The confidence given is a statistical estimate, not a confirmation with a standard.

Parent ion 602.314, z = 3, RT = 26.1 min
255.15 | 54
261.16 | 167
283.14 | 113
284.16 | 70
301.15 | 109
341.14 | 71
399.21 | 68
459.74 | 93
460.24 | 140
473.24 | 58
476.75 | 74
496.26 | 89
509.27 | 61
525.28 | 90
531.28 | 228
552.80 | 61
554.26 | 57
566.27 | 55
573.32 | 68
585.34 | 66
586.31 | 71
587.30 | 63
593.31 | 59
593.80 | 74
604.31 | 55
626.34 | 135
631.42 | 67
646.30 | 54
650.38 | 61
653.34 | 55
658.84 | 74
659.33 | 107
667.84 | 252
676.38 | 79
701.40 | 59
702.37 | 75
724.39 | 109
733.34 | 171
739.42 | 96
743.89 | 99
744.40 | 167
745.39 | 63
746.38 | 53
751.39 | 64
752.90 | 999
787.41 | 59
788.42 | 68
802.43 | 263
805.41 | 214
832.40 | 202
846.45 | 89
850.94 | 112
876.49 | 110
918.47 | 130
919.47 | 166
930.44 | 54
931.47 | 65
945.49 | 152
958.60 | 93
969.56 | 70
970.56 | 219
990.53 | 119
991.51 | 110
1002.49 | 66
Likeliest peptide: NSVGLETLDHLTHNVR, confident, 99%
Molecular formula: C76H125N25O26
Explained intensity: 41%
Observed mass: 1803.920 Da
Annotation:
m/z 283.14: b3-H2O
m/z 301.15: b3
m/z 341.14: b4-NH3
m/z 496.26: y8²⁺
m/z 552.80: y9²⁺
m/z 626.34: y5
m/z 658.84: y11-H2O²⁺
m/z 659.33: y11-NH3²⁺
m/z 667.84: y11²⁺
m/z 724.39: y12²⁺
m/z 739.42: y6
m/z 743.89: y13-H2O²⁺
m/z 744.40: y13-H2O²⁺ 13C
m/z 752.90: y13²⁺
m/z 802.43: y14²⁺
m/z 876.49: y7
m/z 991.51: y8

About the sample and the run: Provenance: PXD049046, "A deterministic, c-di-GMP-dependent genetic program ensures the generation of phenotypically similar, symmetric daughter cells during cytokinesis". Organism(s): Myxococcus xanthus. Recorded for this sample: material: cells; treatment: biotin 100 µM and cephalexin 35 µg/ml; time: 4 h; medium: 1% CTT liquid medium; extract: streptavidin enrichment of biotinylated proteins, on-bead tryptic digest. The proteins underwent trypsin digestion. The instrument in this experiment was Orbitrap Exploris 480; ions were fragmented by HCD.